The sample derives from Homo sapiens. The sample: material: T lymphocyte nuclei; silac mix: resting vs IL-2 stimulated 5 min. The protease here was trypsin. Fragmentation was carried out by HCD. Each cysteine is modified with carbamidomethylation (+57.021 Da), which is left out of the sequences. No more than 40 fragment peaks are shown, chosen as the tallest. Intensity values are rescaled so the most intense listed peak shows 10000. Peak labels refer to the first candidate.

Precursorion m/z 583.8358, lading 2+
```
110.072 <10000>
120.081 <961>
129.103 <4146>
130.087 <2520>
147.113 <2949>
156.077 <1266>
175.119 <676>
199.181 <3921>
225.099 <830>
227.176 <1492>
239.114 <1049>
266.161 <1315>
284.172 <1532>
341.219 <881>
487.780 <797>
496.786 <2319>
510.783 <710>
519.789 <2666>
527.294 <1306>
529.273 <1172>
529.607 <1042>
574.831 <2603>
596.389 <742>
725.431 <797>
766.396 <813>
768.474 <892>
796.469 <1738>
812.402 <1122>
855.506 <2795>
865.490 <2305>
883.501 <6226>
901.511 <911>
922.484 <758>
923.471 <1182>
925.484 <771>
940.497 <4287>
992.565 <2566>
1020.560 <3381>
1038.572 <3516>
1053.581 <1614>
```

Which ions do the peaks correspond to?
147.113 (y(1)); 284.172 (y(2)); 940.497 (y(8)); 1053.581 (y(9)); 527.294 (y(9)++); 227.176 (b(2)); 341.219 (b(3)); 596.389 (b(5)); 725.431 (b(6)); 796.469 (b(7)); 883.501 (b(8)); 1020.560 (b(9)); 510.783 (b(9)++); 129.103 (y(1)-H2O); 130.087 (y(1)-NH3); 266.161 (y(2)-H2O); 922.484 (y(8)-H2O); 923.471 (y(8)-NH3); 865.490 (b(8)-H2O); 199.181 (a(2)); 768.474 (a(7)); 855.506 (a(8)); 992.565 (a(9)); 574.831 (precursor-H2O++); 225.099 (int SH); 110.072 (immonium H)

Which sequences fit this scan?
* ILNVREASHK, probability 0.99

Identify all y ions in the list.
y1, y2, y8 and y9.

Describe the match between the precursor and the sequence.
The calculated m/z equals 583.8357; accordingly, the error equals +0.2 ppm.

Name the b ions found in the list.
b2, b3, b5, b6, b7, b8 and b9.